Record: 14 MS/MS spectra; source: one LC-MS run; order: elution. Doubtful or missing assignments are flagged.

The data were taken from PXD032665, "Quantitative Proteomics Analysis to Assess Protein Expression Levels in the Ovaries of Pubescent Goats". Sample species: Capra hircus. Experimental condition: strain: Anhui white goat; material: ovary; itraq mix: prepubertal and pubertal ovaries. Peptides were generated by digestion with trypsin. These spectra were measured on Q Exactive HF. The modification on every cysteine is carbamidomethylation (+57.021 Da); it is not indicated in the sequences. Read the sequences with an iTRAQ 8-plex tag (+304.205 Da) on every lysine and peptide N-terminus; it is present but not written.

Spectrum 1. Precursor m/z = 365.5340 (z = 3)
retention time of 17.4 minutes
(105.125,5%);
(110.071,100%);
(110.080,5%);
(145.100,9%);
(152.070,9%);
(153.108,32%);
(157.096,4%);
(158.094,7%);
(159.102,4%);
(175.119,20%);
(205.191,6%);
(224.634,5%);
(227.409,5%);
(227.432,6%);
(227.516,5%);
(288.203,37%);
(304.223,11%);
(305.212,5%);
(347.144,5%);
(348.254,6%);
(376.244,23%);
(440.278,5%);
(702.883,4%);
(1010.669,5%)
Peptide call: unassigned

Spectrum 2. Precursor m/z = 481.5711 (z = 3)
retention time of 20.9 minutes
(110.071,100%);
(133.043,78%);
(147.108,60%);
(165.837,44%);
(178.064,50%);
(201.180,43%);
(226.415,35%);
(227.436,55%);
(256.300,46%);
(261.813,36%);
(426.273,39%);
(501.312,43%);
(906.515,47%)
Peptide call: unassigned

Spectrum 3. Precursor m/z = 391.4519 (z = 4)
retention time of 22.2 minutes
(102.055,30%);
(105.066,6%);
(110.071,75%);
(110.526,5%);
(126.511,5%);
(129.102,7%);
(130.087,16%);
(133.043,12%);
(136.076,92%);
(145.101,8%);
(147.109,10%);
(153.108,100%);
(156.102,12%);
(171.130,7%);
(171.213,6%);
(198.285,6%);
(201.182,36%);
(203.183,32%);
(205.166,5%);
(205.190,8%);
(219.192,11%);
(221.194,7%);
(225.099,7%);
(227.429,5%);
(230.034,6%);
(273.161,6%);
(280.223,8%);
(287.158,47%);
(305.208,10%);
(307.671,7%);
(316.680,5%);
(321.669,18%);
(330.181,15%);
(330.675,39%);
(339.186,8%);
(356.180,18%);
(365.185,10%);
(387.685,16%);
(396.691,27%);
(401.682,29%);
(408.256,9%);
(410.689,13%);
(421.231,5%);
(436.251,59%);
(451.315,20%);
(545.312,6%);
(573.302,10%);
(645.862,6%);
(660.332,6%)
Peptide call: MHSCYEK
Estimated confidence: tentative, 50%
Close rivals: something else (tentative, 50%)
Interpreted peaks:
(102.055,30%) <Imm-E>;
(105.066,6%) <none>;
(110.071,75%) <Imm-H>;
(110.526,5%) <none>;
(126.511,5%) <none>;
(129.102,7%) <none>;
(130.087,16%) <none>;
(133.043,12%) <Imm-C(cam)>;
(136.076,92%) <Imm-Y>;
(145.101,8%) <none>;
(147.109,10%) <none>;
(153.108,100%) <none>;
(156.102,12%) <none>;
(171.130,7%) <none>;
(171.213,6%) <none>;
(198.285,6%) <none>;
(201.182,36%) <none>;
(203.183,32%) <none>;
(205.166,5%) <none>;
(205.190,8%) <none>;
(219.192,11%) <none>;
(221.194,7%) <none>;
(225.099,7%) <none>;
(227.429,5%) <none>;
(230.034,6%) <none>;
(273.161,6%) <none>;
(280.223,8%) <none>;
(287.158,47%) <b2^2>;
(305.208,10%) <none>;
(307.671,7%) <none>;
(316.680,5%) <none>;
(321.669,18%) <b3-18^2>;
(330.181,15%) <none>;
(330.675,39%) <b3^2>;
(339.186,8%) <none>;
(356.180,18%) <none>;
(365.185,10%) <none>;
(387.685,16%) <none>;
(396.691,27%) <none>;
(401.682,29%) <b4-18^2>;
(408.256,9%) <a1>;
(410.689,13%) <b4^2>;
(421.231,5%) <none>;
(436.251,59%) <b1>;
(451.315,20%) <y1>;
(545.312,6%) <a2>;
(573.302,10%) <b2>;
(645.862,6%) <none>;
(660.332,6%) <b3>

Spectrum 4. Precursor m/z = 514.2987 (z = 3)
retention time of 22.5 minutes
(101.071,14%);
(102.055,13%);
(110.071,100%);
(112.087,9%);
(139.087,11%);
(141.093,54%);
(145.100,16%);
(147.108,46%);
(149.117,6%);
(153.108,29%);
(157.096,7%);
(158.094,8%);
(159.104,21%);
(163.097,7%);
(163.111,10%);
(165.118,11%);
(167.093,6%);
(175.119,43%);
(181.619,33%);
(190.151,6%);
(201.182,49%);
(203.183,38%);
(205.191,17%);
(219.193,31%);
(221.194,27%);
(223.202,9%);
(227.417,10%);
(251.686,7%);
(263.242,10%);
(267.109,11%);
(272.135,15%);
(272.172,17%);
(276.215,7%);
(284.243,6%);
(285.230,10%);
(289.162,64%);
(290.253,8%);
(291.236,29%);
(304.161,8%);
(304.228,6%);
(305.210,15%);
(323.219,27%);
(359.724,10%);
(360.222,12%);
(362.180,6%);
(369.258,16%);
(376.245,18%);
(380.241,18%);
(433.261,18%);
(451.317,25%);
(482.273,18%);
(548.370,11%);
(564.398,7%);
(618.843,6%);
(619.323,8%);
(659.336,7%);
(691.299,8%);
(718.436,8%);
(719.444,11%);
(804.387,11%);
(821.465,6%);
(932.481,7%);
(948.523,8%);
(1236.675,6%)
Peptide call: KLSEADNR
Estimated confidence: leaning, 65%
Close rivals: something else (doubtful, 35%)
Interpreted peaks:
(101.071,14%) <none>;
(102.055,13%) <Imm-E>;
(110.071,100%) <none>;
(112.087,9%) <Imm-R-17>;
(139.087,11%) <none>;
(141.093,54%) <none>;
(145.100,16%) <none>;
(147.108,46%) <none>;
(149.117,6%) <none>;
(153.108,29%) <none>;
(157.096,7%) <none>;
(158.094,8%) <y1-17>;
(159.104,21%) <none>;
(163.097,7%) <none>;
(163.111,10%) <none>;
(165.118,11%) <none>;
(167.093,6%) <none>;
(175.119,43%) <y1>;
(181.619,33%) <none>;
(190.151,6%) <none>;
(201.182,49%) <none>;
(203.183,38%) <none>;
(205.191,17%) <none>;
(219.193,31%) <none>;
(221.194,27%) <none>;
(223.202,9%) <none>;
(227.417,10%) <none>;
(251.686,7%) <none>;
(263.242,10%) <none>;
(267.109,11%) <none>;
(272.135,15%) <y2-17>;
(272.172,17%) <none>;
(276.215,7%) <none>;
(284.243,6%) <none>;
(285.230,10%) <none>;
(289.162,64%) <y2>;
(290.253,8%) <none>;
(291.236,29%) <none>;
(304.161,8%) <none>;
(304.228,6%) <none>;
(305.210,15%) <none>;
(323.219,27%) <none>;
(359.724,10%) <none>;
(360.222,12%) <none>;
(362.180,6%) <none>;
(369.258,16%) <b1^2>;
(376.245,18%) <none>;
(380.241,18%) <none>;
(433.261,18%) <none>;
(451.317,25%) <none>;
(482.273,18%) <none>;
(548.370,11%) <none>;
(564.398,7%) <none>;
(618.843,6%) <none>;
(619.323,8%) <none>;
(659.336,7%) <none>;
(691.299,8%) <y6>;
(718.436,8%) <none>;
(719.444,11%) <none>;
(804.387,11%) <y7>;
(821.465,6%) <none>;
(932.481,7%) <none>;
(948.523,8%) <none>;
(1236.675,6%) <none>

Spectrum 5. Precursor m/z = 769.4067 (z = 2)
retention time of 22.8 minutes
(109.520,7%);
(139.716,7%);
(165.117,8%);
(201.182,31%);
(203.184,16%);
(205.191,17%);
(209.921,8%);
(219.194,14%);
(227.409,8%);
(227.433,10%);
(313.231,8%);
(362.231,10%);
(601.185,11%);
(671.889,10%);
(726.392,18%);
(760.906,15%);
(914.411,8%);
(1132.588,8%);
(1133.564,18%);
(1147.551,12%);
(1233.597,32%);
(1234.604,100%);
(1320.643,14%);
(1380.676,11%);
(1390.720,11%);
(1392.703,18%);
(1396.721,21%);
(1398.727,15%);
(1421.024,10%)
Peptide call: unidentified

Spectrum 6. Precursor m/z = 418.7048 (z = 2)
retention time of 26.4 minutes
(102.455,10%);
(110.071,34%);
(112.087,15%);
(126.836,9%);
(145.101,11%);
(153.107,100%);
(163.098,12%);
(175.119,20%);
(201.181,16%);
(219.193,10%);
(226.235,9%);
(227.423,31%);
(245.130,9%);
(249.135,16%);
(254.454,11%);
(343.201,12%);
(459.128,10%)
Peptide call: no peptide assigned

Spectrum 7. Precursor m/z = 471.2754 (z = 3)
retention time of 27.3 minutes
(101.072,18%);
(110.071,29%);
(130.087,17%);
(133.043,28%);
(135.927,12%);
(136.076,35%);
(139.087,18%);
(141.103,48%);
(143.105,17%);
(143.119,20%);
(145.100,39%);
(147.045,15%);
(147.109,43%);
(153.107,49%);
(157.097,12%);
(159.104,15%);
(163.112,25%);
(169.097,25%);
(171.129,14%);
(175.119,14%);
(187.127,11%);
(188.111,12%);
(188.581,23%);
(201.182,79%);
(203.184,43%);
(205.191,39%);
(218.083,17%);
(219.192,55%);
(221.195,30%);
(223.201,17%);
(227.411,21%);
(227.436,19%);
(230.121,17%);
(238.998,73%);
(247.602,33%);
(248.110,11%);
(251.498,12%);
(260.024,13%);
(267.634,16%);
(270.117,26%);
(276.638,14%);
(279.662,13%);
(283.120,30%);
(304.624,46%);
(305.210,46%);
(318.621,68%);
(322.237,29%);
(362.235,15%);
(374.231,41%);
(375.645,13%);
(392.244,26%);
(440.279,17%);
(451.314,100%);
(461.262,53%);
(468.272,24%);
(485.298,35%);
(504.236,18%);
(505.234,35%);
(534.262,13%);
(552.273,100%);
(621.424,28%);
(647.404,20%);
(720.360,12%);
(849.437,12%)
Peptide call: SCPAAGIK
Estimated confidence: leaning, 70%
Close rivals: something else (doubtful, 30%)
Interpreted peaks:
(101.072,18%) <none>;
(110.071,29%) <none>;
(130.087,17%) <none>;
(133.043,28%) <Imm-C(cam)>;
(135.927,12%) <none>;
(136.076,35%) <none>;
(139.087,18%) <none>;
(141.103,48%) <none>;
(143.105,17%) <none>;
(143.119,20%) <none>;
(145.100,39%) <none>;
(147.045,15%) <none>;
(147.109,43%) <none>;
(153.107,49%) <none>;
(157.097,12%) <none>;
(159.104,15%) <none>;
(163.112,25%) <none>;
(169.097,25%) <none>;
(171.129,14%) <none>;
(175.119,14%) <none>;
(187.127,11%) <none>;
(188.111,12%) <none>;
(188.581,23%) <none>;
(201.182,79%) <none>;
(203.184,43%) <none>;
(205.191,39%) <none>;
(218.083,17%) <none>;
(219.192,55%) <none>;
(221.195,30%) <none>;
(223.201,17%) <none>;
(227.411,21%) <none>;
(227.436,19%) <none>;
(230.121,17%) <none>;
(238.998,73%) <none>;
(247.602,33%) <none>;
(248.110,11%) <none>;
(251.498,12%) <none>;
(260.024,13%) <none>;
(267.634,16%) <none>;
(270.117,26%) <none>;
(276.638,14%) <none>;
(279.662,13%) <none>;
(283.120,30%) <none>;
(304.624,46%) <none>;
(305.210,46%) <whole tag>;
(318.621,68%) <none>;
(322.237,29%) <none>;
(362.235,15%) <none>;
(374.231,41%) <none>;
(375.645,13%) <none>;
(392.244,26%) <b1>;
(440.279,17%) <none>;
(451.314,100%) <y1>;
(461.262,53%) <none>;
(468.272,24%) <none>;
(485.298,35%) <none>;
(504.236,18%) <none>;
(505.234,35%) <none>;
(534.262,13%) <b2-18>;
(552.273,100%) <b2>;
(621.424,28%) <y3>;
(647.404,20%) <none>;
(720.360,12%) <b4>;
(849.437,12%) <none>

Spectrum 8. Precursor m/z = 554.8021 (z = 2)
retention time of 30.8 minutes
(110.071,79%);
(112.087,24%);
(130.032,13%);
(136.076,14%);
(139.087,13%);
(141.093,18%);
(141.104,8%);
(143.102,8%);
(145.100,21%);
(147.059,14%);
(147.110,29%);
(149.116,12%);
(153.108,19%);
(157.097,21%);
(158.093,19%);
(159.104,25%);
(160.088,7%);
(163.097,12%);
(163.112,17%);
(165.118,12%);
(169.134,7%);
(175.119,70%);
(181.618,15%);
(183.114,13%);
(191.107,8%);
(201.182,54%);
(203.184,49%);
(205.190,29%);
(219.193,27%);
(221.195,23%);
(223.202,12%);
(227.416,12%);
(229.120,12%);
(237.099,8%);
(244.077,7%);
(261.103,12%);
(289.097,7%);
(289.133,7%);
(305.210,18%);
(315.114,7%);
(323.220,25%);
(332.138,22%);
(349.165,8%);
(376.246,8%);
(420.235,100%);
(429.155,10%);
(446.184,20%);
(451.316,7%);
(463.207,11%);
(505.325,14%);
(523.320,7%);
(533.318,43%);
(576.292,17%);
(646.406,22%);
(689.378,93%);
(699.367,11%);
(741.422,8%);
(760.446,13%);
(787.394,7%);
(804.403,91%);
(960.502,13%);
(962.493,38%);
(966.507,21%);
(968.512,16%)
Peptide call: DILACGR
Estimated confidence: tentative, 40%
Close rivals: something else (tentative, 60%)
Interpreted peaks:
(110.071,79%) <none>;
(112.087,24%) <Imm-R-17>;
(130.032,13%) <none>;
(136.076,14%) <none>;
(139.087,13%) <none>;
(141.093,18%) <none>;
(141.104,8%) <none>;
(143.102,8%) <none>;
(145.100,21%) <none>;
(147.059,14%) <none>;
(147.110,29%) <none>;
(149.116,12%) <none>;
(153.108,19%) <none>;
(157.097,21%) <none>;
(158.093,19%) <y1-17>;
(159.104,25%) <none>;
(160.088,7%) <none>;
(163.097,12%) <none>;
(163.112,17%) <none>;
(165.118,12%) <none>;
(169.134,7%) <none>;
(175.119,70%) <y1>;
(181.618,15%) <none>;
(183.114,13%) <none>;
(191.107,8%) <none>;
(201.182,54%) <none>;
(203.184,49%) <none>;
(205.190,29%) <none>;
(219.193,27%) <none>;
(221.195,23%) <none>;
(223.202,12%) <none>;
(227.416,12%) <none>;
(229.120,12%) <none>;
(237.099,8%) <none>;
(244.077,7%) <none>;
(261.103,12%) <none>;
(289.097,7%) <internal-ACG>;
(289.133,7%) <none>;
(305.210,18%) <whole tag>;
(315.114,7%) <none>;
(323.220,25%) <none>;
(332.138,22%) <none>;
(349.165,8%) <none>;
(376.246,8%) <none>;
(420.235,100%) <b1>;
(429.155,10%) <none>;
(446.184,20%) <y4-17>;
(451.316,7%) <none>;
(463.207,11%) <y4>;
(505.325,14%) <a2>;
(523.320,7%) <none>;
(533.318,43%) <b2>;
(576.292,17%) <y5>;
(646.406,22%) <b3>;
(689.378,93%) <y6>;
(699.367,11%) <none>;
(741.422,8%) <none>;
(760.446,13%) <none>;
(787.394,7%) <none>;
(804.403,91%) <none>;
(960.502,13%) <none>;
(962.493,38%) <none>;
(966.507,21%) <none>;
(968.512,16%) <none>

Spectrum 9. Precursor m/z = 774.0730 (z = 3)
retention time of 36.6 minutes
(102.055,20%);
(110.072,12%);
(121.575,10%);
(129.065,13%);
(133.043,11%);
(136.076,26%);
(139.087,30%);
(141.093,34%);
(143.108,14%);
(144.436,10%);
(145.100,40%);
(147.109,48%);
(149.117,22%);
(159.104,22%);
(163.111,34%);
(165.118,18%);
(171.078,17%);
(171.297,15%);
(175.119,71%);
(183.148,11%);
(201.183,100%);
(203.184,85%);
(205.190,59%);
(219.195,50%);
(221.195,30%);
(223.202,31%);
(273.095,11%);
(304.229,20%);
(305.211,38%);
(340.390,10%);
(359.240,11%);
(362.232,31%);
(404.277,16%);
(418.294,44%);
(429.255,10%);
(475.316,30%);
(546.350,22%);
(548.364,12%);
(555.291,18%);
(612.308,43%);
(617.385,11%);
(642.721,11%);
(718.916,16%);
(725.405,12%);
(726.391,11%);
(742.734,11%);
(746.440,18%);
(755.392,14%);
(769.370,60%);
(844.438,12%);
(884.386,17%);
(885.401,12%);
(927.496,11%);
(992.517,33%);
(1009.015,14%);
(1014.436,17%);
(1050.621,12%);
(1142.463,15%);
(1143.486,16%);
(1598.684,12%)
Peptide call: LGAAEKEEDYCSALR
Estimated confidence: confident, 99%
Close rivals: -
Mass error: -0.8 ppm | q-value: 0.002
Interpreted peaks:
(102.055,20%) <Imm-E>;
(110.072,12%) <none>;
(121.575,10%) <none>;
(129.065,13%) <none>;
(133.043,11%) <Imm-C(cam)>;
(136.076,26%) <Imm-Y>;
(139.087,30%) <none>;
(141.093,34%) <none>;
(143.108,14%) <none>;
(144.436,10%) <none>;
(145.100,40%) <none>;
(147.109,48%) <none>;
(149.117,22%) <none>;
(159.104,22%) <none>;
(163.111,34%) <none>;
(165.118,18%) <none>;
(171.078,17%) <none>;
(171.297,15%) <none>;
(175.119,71%) <y1>;
(183.148,11%) <none>;
(201.183,100%) <none>;
(203.184,85%) <none>;
(205.190,59%) <none>;
(219.195,50%) <none>;
(221.195,30%) <none>;
(223.202,31%) <none>;
(273.095,11%) <none>;
(304.229,20%) <none>;
(305.211,38%) <whole tag>;
(340.390,10%) <none>;
(359.240,11%) <y3>;
(362.232,31%) <none>;
(404.277,16%) <none>;
(418.294,44%) <b1>;
(429.255,10%) <none>;
(475.316,30%) <b2>;
(546.350,22%) <b3>;
(548.364,12%) <none>;
(555.291,18%) <none>;
(612.308,43%) <none>;
(617.385,11%) <b4>;
(642.721,11%) <none>;
(718.916,16%) <b8^2>;
(725.405,12%) <none>;
(726.391,11%) <none>;
(742.734,11%) <none>;
(746.440,18%) <b5>;
(755.392,14%) <none>;
(769.370,60%) <y6>;
(844.438,12%) <none>;
(884.386,17%) <y7>;
(885.401,12%) <none>;
(927.496,11%) <none>;
(992.517,33%) <none>;
(1009.015,14%) <none>;
(1014.436,17%) <none>;
(1050.621,12%) <none>;
(1142.463,15%) <y9>;
(1143.486,16%) <none>;
(1598.684,12%) <none>

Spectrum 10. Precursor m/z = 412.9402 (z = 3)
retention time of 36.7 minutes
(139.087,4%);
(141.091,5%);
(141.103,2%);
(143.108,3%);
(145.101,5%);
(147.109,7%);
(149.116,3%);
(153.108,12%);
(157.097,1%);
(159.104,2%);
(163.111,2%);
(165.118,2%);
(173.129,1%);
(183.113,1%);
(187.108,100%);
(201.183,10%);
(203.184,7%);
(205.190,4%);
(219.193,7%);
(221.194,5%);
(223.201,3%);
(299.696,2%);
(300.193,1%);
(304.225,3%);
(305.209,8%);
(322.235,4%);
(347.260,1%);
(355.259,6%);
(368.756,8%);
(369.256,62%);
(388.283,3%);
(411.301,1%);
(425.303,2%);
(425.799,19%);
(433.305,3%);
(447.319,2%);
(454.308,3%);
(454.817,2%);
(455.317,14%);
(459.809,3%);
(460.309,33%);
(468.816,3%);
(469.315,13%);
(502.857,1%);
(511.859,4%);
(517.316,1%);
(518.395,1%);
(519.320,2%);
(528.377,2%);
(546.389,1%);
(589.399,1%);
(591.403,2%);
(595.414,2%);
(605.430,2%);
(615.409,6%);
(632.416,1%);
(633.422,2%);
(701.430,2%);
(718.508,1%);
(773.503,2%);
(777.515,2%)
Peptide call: none found

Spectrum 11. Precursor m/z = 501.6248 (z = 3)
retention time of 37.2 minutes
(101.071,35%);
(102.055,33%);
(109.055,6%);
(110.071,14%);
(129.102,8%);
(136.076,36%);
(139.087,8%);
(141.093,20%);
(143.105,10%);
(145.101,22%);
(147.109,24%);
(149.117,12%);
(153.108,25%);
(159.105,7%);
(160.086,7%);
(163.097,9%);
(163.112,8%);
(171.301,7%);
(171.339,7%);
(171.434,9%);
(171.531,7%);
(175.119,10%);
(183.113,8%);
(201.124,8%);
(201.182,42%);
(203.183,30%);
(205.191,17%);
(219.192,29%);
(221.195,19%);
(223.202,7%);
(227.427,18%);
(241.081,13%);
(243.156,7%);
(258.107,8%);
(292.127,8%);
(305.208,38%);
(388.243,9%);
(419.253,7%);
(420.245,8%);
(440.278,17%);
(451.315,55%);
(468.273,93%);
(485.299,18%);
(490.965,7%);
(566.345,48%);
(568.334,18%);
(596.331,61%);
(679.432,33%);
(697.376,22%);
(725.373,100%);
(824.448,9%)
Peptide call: YQEVLDK
Estimated confidence: fairly confident, 90%
Close rivals: -
Mass error: -5.0 ppm | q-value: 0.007
Interpreted peaks:
(101.071,35%) <Imm-Q>;
(102.055,33%) <Imm-E>;
(109.055,6%) <none>;
(110.071,14%) <none>;
(129.102,8%) <none>;
(136.076,36%) <Imm-Y>;
(139.087,8%) <none>;
(141.093,20%) <none>;
(143.105,10%) <none>;
(145.101,22%) <none>;
(147.109,24%) <none>;
(149.117,12%) <none>;
(153.108,25%) <none>;
(159.105,7%) <none>;
(160.086,7%) <none>;
(163.097,9%) <none>;
(163.112,8%) <none>;
(171.301,7%) <none>;
(171.339,7%) <none>;
(171.434,9%) <none>;
(171.531,7%) <none>;
(175.119,10%) <none>;
(183.113,8%) <none>;
(201.124,8%) <none>;
(201.182,42%) <none>;
(203.183,30%) <none>;
(205.191,17%) <none>;
(219.192,29%) <none>;
(221.195,19%) <none>;
(223.202,7%) <none>;
(227.427,18%) <none>;
(241.081,13%) <none>;
(243.156,7%) <none>;
(258.107,8%) <internal-QE>;
(292.127,8%) <none>;
(305.208,38%) <none>;
(388.243,9%) <none>;
(419.253,7%) <none>;
(420.245,8%) <none>;
(440.278,17%) <a1>;
(451.315,55%) <y1>;
(468.273,93%) <b1>;
(485.299,18%) <none>;
(490.965,7%) <none>;
(566.345,48%) <y2>;
(568.334,18%) <a2>;
(596.331,61%) <b2>;
(679.432,33%) <none>;
(697.376,22%) <a3>;
(725.373,100%) <b3>;
(824.448,9%) <b4>

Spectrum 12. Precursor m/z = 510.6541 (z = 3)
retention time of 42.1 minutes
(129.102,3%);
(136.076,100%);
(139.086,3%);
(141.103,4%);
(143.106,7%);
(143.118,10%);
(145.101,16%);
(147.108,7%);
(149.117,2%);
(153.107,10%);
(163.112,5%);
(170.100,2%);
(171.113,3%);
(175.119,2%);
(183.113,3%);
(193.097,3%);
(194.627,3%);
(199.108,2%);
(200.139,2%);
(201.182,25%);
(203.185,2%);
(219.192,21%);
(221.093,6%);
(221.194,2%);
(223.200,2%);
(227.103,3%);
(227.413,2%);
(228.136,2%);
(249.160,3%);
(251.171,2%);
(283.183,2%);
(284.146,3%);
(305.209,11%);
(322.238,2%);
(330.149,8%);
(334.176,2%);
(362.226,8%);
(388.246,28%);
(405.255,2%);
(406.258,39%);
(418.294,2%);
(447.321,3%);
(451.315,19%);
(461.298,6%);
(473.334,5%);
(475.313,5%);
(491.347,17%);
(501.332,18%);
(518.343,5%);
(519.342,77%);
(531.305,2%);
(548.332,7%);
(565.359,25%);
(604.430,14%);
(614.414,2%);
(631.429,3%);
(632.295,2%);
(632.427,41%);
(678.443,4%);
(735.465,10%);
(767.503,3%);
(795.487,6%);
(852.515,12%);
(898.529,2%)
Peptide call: LTLSVFNK
Estimated confidence: leaning, 75%
Close rivals: something else (doubtful, 25%)
Interpreted peaks:
(129.102,3%) <none>;
(136.076,100%) <none>;
(139.086,3%) <none>;
(141.103,4%) <none>;
(143.106,7%) <none>;
(143.118,10%) <none>;
(145.101,16%) <none>;
(147.108,7%) <none>;
(149.117,2%) <none>;
(153.107,10%) <none>;
(163.112,5%) <none>;
(170.100,2%) <none>;
(171.113,3%) <none>;
(175.119,2%) <none>;
(183.113,3%) <none>;
(193.097,3%) <none>;
(194.627,3%) <none>;
(199.108,2%) <none>;
(200.139,2%) <none>;
(201.182,25%) <none>;
(203.185,2%) <none>;
(219.192,21%) <none>;
(221.093,6%) <none>;
(221.194,2%) <none>;
(223.200,2%) <none>;
(227.103,3%) <none>;
(227.413,2%) <none>;
(228.136,2%) <none>;
(249.160,3%) <none>;
(251.171,2%) <none>;
(283.183,2%) <y2^2>;
(284.146,3%) <none>;
(305.209,11%) <whole tag>;
(322.238,2%) <none>;
(330.149,8%) <none>;
(334.176,2%) <internal-SVF>;
(362.226,8%) <none>;
(388.246,28%) <none>;
(405.255,2%) <none>;
(406.258,39%) <none>;
(418.294,2%) <b1>;
(447.321,3%) <none>;
(451.315,19%) <y1>;
(461.298,6%) <none>;
(473.334,5%) <none>;
(475.313,5%) <none>;
(491.347,17%) <a2>;
(501.332,18%) <b2-18>;
(518.343,5%) <none>;
(519.342,77%) <b2>;
(531.305,2%) <none>;
(548.332,7%) <y2-17>;
(565.359,25%) <y2>;
(604.430,14%) <a3>;
(614.414,2%) <b3-18>;
(631.429,3%) <none>;
(632.295,2%) <none>;
(632.427,41%) <b3>;
(678.443,4%) <none>;
(735.465,10%) <none>;
(767.503,3%) <none>;
(795.487,6%) <none>;
(852.515,12%) <none>;
(898.529,2%) <y5>

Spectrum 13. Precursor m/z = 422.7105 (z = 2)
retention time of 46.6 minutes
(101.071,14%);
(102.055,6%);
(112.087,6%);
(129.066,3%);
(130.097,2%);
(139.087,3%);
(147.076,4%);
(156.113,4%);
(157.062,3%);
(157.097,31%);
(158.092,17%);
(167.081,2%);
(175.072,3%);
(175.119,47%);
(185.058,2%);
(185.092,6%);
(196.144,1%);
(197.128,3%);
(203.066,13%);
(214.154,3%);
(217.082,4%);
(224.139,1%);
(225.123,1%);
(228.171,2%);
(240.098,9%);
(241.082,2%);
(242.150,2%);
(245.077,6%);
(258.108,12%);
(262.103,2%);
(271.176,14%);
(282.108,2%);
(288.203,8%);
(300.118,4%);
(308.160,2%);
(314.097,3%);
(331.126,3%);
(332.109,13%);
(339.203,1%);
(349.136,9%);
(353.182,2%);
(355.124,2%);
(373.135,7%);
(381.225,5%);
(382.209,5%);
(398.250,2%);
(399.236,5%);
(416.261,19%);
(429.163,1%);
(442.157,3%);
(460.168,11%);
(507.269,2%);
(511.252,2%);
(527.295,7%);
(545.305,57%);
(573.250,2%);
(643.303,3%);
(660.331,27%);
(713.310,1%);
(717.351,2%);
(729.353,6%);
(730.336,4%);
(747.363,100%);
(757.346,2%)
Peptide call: unassigned

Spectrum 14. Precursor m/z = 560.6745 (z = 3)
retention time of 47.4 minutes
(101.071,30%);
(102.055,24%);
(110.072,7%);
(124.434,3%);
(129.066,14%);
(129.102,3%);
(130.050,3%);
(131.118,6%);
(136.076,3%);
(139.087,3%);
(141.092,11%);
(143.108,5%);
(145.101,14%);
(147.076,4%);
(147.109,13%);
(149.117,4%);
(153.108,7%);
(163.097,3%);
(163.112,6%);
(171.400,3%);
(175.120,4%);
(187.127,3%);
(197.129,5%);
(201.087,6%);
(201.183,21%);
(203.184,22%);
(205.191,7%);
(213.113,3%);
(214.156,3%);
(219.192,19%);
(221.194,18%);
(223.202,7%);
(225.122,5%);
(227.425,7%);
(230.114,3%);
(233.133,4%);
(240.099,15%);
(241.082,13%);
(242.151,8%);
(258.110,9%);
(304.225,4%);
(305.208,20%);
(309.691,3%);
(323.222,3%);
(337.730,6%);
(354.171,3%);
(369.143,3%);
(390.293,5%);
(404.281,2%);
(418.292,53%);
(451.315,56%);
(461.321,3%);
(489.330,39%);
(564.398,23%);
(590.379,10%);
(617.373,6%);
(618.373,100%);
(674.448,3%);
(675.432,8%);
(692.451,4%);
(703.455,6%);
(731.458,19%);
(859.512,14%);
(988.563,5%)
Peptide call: LAELQEQLK
Estimated confidence: confident, 98%
Close rivals: -
Mass error: -3.7 ppm | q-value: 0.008
Interpreted peaks:
(101.071,30%) <Imm-Q>;
(102.055,24%) <Imm-E>;
(110.072,7%) <none>;
(124.434,3%) <none>;
(129.066,14%) <none>;
(129.102,3%) <none>;
(130.050,3%) <none>;
(131.118,6%) <none>;
(136.076,3%) <none>;
(139.087,3%) <none>;
(141.092,11%) <none>;
(143.108,5%) <none>;
(145.101,14%) <none>;
(147.076,4%) <none>;
(147.109,13%) <none>;
(149.117,4%) <none>;
(153.108,7%) <none>;
(163.097,3%) <none>;
(163.112,6%) <none>;
(171.400,3%) <none>;
(175.120,4%) <none>;
(187.127,3%) <none>;
(197.129,5%) <none>;
(201.087,6%) <internal-AE>;
(201.183,21%) <none>;
(203.184,22%) <none>;
(205.191,7%) <none>;
(213.113,3%) <none>;
(214.156,3%) <none>;
(219.192,19%) <none>;
(221.194,18%) <none>;
(223.202,7%) <none>;
(225.122,5%) <none>;
(227.425,7%) <none>;
(230.114,3%) <none>;
(233.133,4%) <none>;
(240.099,15%) <none>;
(241.082,13%) <none>;
(242.151,8%) <none>;
(258.110,9%) <none>;
(304.225,4%) <none>;
(305.208,20%) <whole tag>;
(309.691,3%) <none>;
(323.222,3%) <none>;
(337.730,6%) <none>;
(354.171,3%) <none>;
(369.143,3%) <none>;
(390.293,5%) <a1>;
(404.281,2%) <none>;
(418.292,53%) <b1>;
(451.315,56%) <y1>;
(461.321,3%) <none>;
(489.330,39%) <b2>;
(564.398,23%) <y2>;
(590.379,10%) <a3>;
(617.373,6%) <none>;
(618.373,100%) <b3>;
(674.448,3%) <y3-18>;
(675.432,8%) <y3-17>;
(692.451,4%) <y3>;
(703.455,6%) <none>;
(731.458,19%) <b4>;
(859.512,14%) <b5>;
(988.563,5%) <b6>